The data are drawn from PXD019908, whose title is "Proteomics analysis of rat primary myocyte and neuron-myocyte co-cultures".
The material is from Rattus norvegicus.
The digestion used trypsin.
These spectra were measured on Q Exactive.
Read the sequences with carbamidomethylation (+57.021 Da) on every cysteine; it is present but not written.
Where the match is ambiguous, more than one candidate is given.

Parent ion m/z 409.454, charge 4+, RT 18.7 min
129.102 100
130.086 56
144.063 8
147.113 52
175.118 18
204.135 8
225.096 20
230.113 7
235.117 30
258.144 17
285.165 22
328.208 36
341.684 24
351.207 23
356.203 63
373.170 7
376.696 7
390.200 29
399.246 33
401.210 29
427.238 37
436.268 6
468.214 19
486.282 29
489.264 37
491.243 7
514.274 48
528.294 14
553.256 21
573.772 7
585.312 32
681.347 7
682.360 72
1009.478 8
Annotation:
- y1-H2O, 129.10
- y1-NH3, 130.09
- y1, 147.11
- int SH, 225.10
- int TQ, 230.11
- y2-H2O, 258.14
- b3, 285.17
- a4, 328.21
- b4, 356.20
- y3-NH3, 373.17
- b8^2, 376.70
- y3, 390.20
- a5, 399.25
- b5, 427.24
- y4, 489.26
- b6, 514.27
- b11^2, 573.77
- b10, 1009.48
Best hit: RGAAASHTQEHVNEK 99%
Modified residues: none | Theoretical neutral mass: 1633.7921 Da | Intensity explained: 63% | Bond coverage: 9 of 14 | Observed mass: 1633.787 Da